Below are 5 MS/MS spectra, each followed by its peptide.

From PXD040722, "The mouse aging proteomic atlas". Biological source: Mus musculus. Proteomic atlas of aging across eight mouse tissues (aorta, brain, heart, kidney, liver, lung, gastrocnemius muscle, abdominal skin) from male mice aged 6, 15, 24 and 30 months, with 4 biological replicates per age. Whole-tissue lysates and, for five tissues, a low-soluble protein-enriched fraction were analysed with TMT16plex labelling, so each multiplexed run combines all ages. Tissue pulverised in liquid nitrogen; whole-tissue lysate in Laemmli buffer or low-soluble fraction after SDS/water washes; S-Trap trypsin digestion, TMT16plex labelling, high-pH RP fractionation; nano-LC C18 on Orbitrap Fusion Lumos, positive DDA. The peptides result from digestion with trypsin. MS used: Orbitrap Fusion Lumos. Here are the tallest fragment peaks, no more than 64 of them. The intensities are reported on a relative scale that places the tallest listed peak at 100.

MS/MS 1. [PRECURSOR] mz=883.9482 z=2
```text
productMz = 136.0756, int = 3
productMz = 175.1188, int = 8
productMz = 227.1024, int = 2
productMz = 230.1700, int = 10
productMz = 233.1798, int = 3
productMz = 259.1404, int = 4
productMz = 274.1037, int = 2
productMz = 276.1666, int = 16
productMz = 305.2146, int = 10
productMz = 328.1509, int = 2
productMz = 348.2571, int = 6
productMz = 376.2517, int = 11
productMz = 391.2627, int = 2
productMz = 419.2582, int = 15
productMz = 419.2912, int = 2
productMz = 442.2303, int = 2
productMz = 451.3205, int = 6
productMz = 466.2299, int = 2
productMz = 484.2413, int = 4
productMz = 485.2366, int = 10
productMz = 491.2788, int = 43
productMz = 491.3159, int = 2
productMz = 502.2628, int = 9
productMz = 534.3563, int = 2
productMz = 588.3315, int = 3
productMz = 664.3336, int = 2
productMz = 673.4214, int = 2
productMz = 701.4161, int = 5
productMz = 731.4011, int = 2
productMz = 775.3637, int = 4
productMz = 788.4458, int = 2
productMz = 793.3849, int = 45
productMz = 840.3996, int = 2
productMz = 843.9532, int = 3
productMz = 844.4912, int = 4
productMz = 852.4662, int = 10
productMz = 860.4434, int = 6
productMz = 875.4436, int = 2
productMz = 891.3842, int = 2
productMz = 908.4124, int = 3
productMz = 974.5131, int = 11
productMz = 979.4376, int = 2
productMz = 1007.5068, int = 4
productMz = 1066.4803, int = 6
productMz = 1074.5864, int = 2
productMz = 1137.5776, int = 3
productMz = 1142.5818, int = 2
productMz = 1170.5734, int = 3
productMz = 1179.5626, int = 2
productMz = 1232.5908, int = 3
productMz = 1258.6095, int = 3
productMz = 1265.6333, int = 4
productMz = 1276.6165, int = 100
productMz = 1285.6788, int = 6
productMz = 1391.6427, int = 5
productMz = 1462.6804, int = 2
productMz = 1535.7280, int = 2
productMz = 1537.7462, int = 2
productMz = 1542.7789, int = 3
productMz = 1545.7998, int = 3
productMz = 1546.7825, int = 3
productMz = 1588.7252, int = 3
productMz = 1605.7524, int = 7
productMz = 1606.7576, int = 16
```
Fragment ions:
175.1188 y1 +R
276.1666 y2 +T
502.2628 y4 +PE
793.3849 y6 +YQ
908.4124 y7 +D
1066.4803 y9 +SA
1179.5626 y10 +L
1276.6165 y11 +P
1391.6427 y12 +D
376.2517 b1 +(tmtpro)-A
491.2788 b2 +D
588.3315 b3 +P
701.4161 b4 +L
788.4458 b5 +S
974.5131 b7 +AD
1137.5776 b8 +Y
1265.6333 b9 +Q
259.1404 y2-NH3
485.2366 y4-NH3
891.3842 y7-NH3
1258.6095 y11-H2O
348.2571 a1
673.4214 a4
227.1024 internal PE
274.1037 internal SAD
328.1509 internal PET
484.2413 internal PLSAD
136.0756 immonium Y
305.2146 tag ion
Putative peptide: (tmtpro)-ADPLSADYQPETR 99%

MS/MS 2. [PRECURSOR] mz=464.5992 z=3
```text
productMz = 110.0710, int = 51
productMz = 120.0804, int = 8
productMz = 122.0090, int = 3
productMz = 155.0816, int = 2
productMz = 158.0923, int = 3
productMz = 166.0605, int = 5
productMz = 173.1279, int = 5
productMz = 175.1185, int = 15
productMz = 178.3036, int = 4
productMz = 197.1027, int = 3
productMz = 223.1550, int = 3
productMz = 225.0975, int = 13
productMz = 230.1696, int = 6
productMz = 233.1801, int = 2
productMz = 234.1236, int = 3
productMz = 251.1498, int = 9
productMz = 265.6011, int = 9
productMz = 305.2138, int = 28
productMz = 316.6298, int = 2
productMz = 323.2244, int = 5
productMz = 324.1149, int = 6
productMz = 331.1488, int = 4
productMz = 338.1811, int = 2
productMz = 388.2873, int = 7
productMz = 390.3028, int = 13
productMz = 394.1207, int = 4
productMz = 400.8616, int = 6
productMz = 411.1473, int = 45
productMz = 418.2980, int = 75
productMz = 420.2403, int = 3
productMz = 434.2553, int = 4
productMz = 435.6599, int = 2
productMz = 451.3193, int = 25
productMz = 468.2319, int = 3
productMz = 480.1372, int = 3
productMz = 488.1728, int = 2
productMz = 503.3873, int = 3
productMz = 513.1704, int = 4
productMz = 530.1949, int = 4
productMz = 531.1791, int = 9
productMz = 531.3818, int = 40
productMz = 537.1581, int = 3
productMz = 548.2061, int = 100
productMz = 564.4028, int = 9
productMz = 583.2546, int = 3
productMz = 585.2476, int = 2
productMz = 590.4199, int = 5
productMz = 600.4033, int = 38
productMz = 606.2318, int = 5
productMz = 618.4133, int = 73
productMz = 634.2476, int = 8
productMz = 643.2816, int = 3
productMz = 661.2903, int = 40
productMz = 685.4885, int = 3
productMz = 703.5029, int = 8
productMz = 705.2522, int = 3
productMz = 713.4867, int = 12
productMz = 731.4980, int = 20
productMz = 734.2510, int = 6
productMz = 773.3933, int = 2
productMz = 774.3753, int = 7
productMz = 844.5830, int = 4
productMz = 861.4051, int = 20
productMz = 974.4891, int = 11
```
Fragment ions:
175.1185 y1 +R
324.1149 y2 +C[+45.9877]
411.1473 y3 +S
548.2061 y4 +H
661.2903 y5 +I
331.1488 y5++
774.3753 y6 +I
861.4051 y7 +S
974.4891 y8 +I
418.2980 b1 +[+304.2071]-L
531.3818 b2 +I
618.4133 b3 +S
731.4980 b4 +I
844.5830 b5 +I
158.0923 y1-NH3
394.1207 y3-NH3
530.1949 y4-H2O
531.1791 y4-NH3
265.6011 y4-H2O++
643.2816 y5-H2O
600.4033 b3-H2O
713.4867 b4-H2O
390.3028 a1
503.3873 a2
590.4199 a3
703.5029 a4
197.1027 internal HS-CO
223.1550 internal IH-CO
225.0975 internal HS
251.1498 internal IH
338.1811 internal IHS
110.0710 immonium H
305.2138 tag ion
Putative peptide: [+304.2071]-LISIIHSC[+45.9877]R 90%

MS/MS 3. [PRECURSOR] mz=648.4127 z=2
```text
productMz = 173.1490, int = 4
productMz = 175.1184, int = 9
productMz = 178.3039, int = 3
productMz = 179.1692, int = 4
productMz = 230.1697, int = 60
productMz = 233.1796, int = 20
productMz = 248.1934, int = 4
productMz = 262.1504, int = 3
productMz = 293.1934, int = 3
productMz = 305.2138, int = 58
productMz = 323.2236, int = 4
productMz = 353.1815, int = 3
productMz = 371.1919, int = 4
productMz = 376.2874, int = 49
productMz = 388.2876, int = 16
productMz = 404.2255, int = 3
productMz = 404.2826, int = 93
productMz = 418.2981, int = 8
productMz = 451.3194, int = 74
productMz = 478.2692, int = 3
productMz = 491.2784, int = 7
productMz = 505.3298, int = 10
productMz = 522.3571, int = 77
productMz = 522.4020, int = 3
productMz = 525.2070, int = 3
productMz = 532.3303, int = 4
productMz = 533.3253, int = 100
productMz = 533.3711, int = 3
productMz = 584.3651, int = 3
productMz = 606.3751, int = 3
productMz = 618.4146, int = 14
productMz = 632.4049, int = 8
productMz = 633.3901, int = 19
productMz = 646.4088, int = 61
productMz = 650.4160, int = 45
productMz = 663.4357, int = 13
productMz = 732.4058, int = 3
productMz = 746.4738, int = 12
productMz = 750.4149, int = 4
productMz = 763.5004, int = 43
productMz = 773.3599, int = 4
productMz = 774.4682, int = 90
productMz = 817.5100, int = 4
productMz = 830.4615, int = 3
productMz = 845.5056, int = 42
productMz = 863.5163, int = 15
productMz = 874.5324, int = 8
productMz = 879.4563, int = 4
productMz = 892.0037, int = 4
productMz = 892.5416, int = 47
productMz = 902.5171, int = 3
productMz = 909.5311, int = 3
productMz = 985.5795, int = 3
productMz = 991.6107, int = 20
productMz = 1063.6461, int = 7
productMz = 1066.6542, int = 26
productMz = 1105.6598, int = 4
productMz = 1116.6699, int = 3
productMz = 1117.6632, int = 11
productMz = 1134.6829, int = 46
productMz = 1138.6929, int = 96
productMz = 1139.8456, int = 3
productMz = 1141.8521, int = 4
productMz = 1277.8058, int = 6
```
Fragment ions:
451.3194 y1 +K(tmtpro)
522.3571 y2 +A
650.4160 y4 +AG
763.5004 y5 +L
892.5416 y6 +E
404.2826 b1 +(tmtpro)-V
533.3253 b2 +E
646.4088 b3 +L
774.4682 b5 +AG
845.5056 b6 +A
632.4049 y4-H2O
633.3901 y4-NH3
746.4738 y5-NH3
874.5324 y6-H2O
376.2874 a1
505.3298 a2
618.4146 a3
817.5100 a6
371.1919 internal ELAG
305.2138 tag ion
Putative peptide: (tmtpro)-VELAGAK(tmtpro) 95%

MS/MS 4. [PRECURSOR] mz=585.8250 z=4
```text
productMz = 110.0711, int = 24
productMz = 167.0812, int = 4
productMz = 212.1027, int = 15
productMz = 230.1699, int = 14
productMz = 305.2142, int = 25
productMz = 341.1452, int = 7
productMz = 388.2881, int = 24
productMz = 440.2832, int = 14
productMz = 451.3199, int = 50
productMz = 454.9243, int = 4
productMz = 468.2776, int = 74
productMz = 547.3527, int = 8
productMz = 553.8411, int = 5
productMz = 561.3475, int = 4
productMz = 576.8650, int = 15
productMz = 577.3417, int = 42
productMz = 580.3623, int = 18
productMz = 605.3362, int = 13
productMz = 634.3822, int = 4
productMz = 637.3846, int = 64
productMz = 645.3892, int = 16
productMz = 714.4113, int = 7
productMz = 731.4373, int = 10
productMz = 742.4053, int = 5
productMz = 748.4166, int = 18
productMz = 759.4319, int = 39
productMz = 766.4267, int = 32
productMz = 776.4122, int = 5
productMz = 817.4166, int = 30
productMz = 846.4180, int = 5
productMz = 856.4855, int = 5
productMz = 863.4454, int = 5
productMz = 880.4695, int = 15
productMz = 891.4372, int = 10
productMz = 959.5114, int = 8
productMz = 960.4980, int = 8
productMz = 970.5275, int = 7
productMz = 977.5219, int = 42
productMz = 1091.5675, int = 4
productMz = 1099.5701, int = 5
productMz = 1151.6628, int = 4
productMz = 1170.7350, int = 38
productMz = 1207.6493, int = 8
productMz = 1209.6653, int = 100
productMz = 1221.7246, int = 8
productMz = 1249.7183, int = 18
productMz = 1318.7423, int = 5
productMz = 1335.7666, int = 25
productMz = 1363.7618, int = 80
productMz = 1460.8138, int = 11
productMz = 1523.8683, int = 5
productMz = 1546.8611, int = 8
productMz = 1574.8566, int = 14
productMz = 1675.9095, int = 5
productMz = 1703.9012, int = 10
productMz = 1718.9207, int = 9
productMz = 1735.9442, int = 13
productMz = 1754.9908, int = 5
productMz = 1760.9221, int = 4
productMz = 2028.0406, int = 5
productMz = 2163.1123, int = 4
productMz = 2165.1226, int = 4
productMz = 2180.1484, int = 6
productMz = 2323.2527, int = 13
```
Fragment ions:
451.3199 y1 +K(tmtpro)
580.3623 y2 +E
637.3846 y3 +G
766.4267 y4 +E
880.4695 y5 +N
977.5219 y6 +P
1091.5675 y7 +N
1523.8683 y8 +K(tmtpro)
1735.9442 y10 +PD
468.2776 b1 +(tmtpro)-Y
605.3362 b2 +H
817.4166 b4 +PD
1249.7183 b5 +K(tmtpro)
1363.7618 b6 +N
1460.8138 b7 +P
1574.8566 b8 +N
1703.9012 b9 +E
1760.9221 b10 +G
748.4166 y4-H2O
863.4454 y5-NH3
959.5114 y6-H2O
960.4980 y6-NH3
1718.9207 y10-NH3
440.2832 a1
577.3417 a2
1221.7246 a5
1335.7666 a6
1546.8611 a8
1675.9095 a9
212.1027 internal NP
341.1452 internal PNE
547.3527 internal K(tmtpro)N
645.3892 internal PDK(tmtpro)
759.4319 internal PDK(tmtpro)N
856.4855 internal PDK(tmtpro)NP
970.5275 internal PDK(tmtpro)NPN
110.0711 immonium H
305.2142 tag ion
Putative peptide: (tmtpro)-YHPDK(tmtpro)NPNEGEK(tmtpro) 99%

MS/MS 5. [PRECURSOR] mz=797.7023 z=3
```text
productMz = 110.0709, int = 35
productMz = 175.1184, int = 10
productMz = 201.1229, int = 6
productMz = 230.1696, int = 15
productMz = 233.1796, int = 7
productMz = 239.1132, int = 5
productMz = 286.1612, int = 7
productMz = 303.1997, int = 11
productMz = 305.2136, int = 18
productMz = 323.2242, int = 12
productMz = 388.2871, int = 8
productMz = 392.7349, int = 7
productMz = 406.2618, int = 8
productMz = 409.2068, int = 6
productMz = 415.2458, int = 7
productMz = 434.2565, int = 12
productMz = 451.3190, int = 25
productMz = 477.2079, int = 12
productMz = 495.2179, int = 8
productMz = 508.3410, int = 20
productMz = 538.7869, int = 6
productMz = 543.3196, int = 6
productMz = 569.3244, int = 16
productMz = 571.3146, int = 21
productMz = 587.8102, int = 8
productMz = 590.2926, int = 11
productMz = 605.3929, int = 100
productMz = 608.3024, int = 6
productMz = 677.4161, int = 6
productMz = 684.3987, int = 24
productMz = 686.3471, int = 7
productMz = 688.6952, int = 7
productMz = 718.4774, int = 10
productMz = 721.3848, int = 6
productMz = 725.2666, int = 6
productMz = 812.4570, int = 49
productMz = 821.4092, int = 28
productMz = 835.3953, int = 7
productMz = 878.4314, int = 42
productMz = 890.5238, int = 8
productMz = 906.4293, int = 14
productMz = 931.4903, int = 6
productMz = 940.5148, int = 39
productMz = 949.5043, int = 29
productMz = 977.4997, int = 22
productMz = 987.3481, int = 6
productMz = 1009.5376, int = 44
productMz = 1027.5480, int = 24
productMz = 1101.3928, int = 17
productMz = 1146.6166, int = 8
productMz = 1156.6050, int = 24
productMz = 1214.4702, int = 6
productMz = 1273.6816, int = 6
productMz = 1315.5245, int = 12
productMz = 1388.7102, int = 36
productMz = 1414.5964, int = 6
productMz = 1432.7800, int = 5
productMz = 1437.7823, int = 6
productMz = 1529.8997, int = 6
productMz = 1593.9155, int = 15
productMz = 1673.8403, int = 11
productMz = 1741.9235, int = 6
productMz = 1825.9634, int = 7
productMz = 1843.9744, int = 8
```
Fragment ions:
175.1184 y1 +R
725.2666 y6
987.3481 y8 +MM
1101.3928 y9 +N
1214.4702 y10 +I
1315.5245 y11 +T
1414.5964 y12 +V
406.2618 b1 +[+304.2071]-T
569.3244 b2 +Y
821.4092 b4 +HD
878.4314 b5 +G
977.4997 b6 +V
538.7869 b7++ +V
949.5043 a6
110.0709 immonium H
305.2136 tag ion
Putative peptide: [+304.2071]-TYHDGVVTINMMC[+45.9877]AESNR 90%